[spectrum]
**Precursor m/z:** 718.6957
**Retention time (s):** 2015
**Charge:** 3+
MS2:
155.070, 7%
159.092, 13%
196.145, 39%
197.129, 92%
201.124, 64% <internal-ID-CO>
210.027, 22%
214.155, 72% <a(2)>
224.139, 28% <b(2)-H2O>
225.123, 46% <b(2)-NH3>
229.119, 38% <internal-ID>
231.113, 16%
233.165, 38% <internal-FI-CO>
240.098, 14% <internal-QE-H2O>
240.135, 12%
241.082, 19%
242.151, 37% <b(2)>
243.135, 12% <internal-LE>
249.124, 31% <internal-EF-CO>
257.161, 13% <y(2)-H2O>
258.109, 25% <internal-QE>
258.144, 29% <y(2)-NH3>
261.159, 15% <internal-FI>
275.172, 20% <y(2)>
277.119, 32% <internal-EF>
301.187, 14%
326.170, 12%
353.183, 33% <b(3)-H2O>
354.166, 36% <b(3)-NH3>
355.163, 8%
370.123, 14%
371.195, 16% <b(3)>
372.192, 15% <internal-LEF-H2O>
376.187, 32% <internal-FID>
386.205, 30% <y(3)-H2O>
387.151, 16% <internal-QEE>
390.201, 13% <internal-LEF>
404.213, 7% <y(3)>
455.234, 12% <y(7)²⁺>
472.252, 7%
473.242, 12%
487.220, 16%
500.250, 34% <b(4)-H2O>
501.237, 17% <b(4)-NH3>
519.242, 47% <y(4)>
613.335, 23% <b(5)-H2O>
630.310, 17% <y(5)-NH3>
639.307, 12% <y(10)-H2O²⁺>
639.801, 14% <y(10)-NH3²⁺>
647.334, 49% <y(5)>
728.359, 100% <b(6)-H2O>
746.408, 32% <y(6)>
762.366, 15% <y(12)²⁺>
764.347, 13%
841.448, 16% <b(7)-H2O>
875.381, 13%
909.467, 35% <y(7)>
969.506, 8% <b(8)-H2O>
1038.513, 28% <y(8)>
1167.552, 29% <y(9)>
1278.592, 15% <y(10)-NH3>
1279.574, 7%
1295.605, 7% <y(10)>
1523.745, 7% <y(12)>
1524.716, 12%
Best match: QLEFIDIQEEYVKDEQK
Assignment confidence: secure, 99%
Chemical formula: C96H148N22O34 | Precursor error: +5.8 ppm | Bonds covered: 12 of 16 | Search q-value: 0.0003 | Observed mass: 2153.065 Da

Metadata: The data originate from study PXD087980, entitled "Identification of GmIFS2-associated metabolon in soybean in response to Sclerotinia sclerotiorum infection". The sample material stems from Glycine max. Recorded for this sample: strain: Williams 82; material: stem; genotype: GmIFS2-YFP transgenic; treatment: Sclerotinia sclerotiorum infection; extract: anti-GFP co-immunoprecipitation. Proteins were digested with trypsin. Note that the instrument was Q Exactive.